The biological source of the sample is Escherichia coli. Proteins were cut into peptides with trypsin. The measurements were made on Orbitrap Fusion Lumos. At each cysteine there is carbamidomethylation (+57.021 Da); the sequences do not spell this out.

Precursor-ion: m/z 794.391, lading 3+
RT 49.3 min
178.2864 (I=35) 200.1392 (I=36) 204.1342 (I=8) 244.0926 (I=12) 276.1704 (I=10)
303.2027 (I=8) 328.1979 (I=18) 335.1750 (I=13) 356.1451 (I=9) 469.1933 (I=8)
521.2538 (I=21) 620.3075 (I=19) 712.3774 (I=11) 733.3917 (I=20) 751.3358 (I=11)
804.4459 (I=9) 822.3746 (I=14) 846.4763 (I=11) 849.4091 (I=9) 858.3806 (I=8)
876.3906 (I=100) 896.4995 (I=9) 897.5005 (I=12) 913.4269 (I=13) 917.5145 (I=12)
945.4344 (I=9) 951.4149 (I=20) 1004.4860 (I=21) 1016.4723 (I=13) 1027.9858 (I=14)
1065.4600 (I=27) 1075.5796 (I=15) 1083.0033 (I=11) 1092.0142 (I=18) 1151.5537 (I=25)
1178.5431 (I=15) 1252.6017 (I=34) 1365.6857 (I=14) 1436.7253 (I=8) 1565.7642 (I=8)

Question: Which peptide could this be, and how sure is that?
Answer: AKQDLEMEALTFKPEEWGMK
Chance of being right: 0.99

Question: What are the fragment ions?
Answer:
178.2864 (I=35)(unknown) 200.1392 (I=36)(b2+) 204.1342 (I=8)(unknown) 244.0926 (I=12)(int(QD)) 276.1704 (I=10)(int(FK))
303.2027 (I=8)(unknown) 328.1979 (I=18)(b3+) 335.1750 (I=13)(y3+) 356.1451 (I=9)(int(PEE)) 469.1933 (I=8)(unknown)
521.2538 (I=21)(y4+) 620.3075 (I=19)(unknown) 712.3774 (I=11)(unknown) 733.3917 (I=20)(unknown) 751.3358 (I=11)(unknown)
804.4459 (I=9)(unknown) 822.3746 (I=14)(unknown) 846.4763 (I=11)(unknown) 849.4091 (I=9)(unknown) 858.3806 (I=8)(y7-H2O+)
876.3906 (I=100)(y7+) 896.4995 (I=9)(unknown) 897.5005 (I=12)(unknown) 913.4269 (I=13)(y15++) 917.5145 (I=12)(unknown)
945.4344 (I=9)(b8+) 951.4149 (I=20)(unknown) 1004.4860 (I=21)(y8+) 1016.4723 (I=13)(b9+) 1027.9858 (I=14)(unknown)
1065.4600 (I=27)(unknown) 1075.5796 (I=15)(unknown) 1083.0033 (I=11)(y18-NH3++) 1092.0142 (I=18)(unknown) 1151.5537 (I=25)(y9+)
1178.5431 (I=15)(unknown) 1252.6017 (I=34)(y10+) 1365.6857 (I=14)(y11+) 1436.7253 (I=8)(y12+) 1565.7642 (I=8)(y13+)